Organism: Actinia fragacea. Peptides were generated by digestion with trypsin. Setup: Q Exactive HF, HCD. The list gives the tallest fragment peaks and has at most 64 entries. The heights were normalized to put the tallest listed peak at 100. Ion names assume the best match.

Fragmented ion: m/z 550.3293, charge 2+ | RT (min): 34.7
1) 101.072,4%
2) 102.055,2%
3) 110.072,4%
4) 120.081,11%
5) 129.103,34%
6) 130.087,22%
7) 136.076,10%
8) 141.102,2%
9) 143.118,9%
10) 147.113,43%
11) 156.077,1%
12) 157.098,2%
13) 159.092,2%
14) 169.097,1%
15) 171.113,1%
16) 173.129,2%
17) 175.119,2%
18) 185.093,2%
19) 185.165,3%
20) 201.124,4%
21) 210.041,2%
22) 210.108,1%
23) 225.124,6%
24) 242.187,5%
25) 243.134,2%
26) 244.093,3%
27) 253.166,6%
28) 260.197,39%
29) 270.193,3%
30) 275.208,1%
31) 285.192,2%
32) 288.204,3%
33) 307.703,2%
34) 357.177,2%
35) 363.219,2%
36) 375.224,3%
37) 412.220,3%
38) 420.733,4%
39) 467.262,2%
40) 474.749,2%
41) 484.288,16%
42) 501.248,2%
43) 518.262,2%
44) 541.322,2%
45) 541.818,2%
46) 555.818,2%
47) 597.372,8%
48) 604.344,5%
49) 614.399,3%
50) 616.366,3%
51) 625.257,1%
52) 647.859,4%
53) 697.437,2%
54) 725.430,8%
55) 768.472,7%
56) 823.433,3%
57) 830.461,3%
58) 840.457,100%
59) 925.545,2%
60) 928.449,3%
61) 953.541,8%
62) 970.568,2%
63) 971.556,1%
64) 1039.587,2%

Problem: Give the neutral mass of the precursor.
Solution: That works out to 1098.644 Da: (m/z − 1.00728) × 2.

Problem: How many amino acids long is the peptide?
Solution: 9 residues.

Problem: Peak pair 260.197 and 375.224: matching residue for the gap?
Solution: A residue mass of 115.027, that of aspartate (D), matches the observed gap of 115.027.

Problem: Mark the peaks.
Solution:
m/z 147.113: y1
m/z 260.197: y2
m/z 375.224: y3
m/z 616.366: y5
m/z 830.461: y7
m/z 270.193: b2
m/z 484.288: b4
m/z 597.372: b5
m/z 725.430: b6
m/z 363.219: b6^2
m/z 840.457: b7
m/z 420.733: b7^2
m/z 953.541: b8
m/z 129.103: y1-H2O
m/z 130.087: y1-NH3
m/z 242.187: y2-H2O
m/z 253.166: b2-NH3
m/z 467.262: b4-NH3
m/z 823.433: b7-NH3
m/z 412.220: b7-NH3^2
m/z 697.437: a6
m/z 925.545: a8
m/z 541.322: p-H2O^2
m/z 541.818: p-NH3^2
m/z 244.093: int(QD)
m/z 357.177: int(DLQ)
m/z 101.072: imm. Q

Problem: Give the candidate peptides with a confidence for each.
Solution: LRVDLQDIK [secure]

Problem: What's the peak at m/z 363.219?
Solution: m/z 363.219 is b6^2: the first 6 residues (LRVDLQ), charge 2+.

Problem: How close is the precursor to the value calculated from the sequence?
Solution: theoretical_mz=550.3271; error=+3.9 ppm.

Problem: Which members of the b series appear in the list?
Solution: b2, b4, b5, b6, b7 and b8.